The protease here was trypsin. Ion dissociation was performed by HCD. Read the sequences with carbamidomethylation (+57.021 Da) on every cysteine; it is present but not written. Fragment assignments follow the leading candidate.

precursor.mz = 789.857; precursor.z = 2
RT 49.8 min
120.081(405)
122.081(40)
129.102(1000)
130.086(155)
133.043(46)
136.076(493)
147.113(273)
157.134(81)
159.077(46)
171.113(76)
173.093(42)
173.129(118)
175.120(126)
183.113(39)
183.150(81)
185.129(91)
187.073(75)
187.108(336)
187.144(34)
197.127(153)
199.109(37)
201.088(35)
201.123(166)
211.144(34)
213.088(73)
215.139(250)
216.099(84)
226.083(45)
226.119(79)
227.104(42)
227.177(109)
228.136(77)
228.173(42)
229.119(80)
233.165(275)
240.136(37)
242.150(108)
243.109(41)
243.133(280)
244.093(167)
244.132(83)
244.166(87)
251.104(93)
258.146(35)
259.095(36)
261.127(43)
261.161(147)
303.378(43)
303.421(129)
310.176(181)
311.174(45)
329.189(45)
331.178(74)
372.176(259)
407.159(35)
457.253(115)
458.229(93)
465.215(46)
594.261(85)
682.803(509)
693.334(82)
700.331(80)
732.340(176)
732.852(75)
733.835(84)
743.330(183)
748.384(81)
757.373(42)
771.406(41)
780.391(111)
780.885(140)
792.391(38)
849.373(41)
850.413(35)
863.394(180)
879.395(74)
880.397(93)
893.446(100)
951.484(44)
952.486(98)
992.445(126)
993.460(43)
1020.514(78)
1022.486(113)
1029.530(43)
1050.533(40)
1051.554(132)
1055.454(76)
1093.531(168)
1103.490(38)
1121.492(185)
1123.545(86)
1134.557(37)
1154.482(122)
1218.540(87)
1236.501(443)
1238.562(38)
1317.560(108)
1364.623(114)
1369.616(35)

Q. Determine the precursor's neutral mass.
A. 1577.699 Da; that is (m/z − 1.00728) times 2.

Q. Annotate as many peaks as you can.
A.
  147.113 y1
  310.176 y2
  457.253 y3
  700.331 y5
  863.394 y6
  992.445 y7
  1121.492 y8
  1236.501 y9
  1364.623 y10
  682.803 y10^2+
  732.340 y11^2+
  458.229 b4
  129.102 y1-H2O
  130.086 y1-NH3
  1103.490 y8-H2O
  187.108 a2
  407.159 int(EYN)
  120.081 F immonium
  136.076 Y immonium

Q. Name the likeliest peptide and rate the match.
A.
1. DVKDEEYNEFYK, probability 0.90